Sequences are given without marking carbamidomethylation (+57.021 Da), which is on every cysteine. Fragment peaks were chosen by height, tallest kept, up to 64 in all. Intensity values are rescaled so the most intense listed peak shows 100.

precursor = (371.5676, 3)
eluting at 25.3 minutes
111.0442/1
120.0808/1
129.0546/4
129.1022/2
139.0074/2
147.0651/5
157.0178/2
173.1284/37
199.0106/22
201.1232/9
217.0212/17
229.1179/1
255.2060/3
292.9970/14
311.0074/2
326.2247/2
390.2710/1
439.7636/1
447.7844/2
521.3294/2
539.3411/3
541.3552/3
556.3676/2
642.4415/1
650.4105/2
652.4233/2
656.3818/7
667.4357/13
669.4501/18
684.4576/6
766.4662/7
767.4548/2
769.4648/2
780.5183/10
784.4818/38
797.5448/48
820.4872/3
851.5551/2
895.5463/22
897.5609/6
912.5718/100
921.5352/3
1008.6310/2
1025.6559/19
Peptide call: SIDLPRRKK (almost certain)
PTMs: none | Calculated mass: 1111.6826 Da | Matched intensity: 60% | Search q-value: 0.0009 | Protein's organism: Homo sapiens
Ions assigned:
- y7+, 912.5718
- y6+, 797.5448
- a2+, 173.1284
- y7-NH3+, 895.5463
- y8+, 1025.6559
- y5-NH3+, 667.4357
- y6-NH3+, 780.5183
- b2+, 201.1232
- y5+, 684.4576
- y8-NH3+, 1008.6310
- y1-H2O+, 129.1022
- y7-H2O++, 447.7844
- int(ID), 229.1179

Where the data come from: The analysed material came from Homo sapiens. The workflow contained no protease digestion step. These spectra were measured on Orbitrap Fusion Lumos.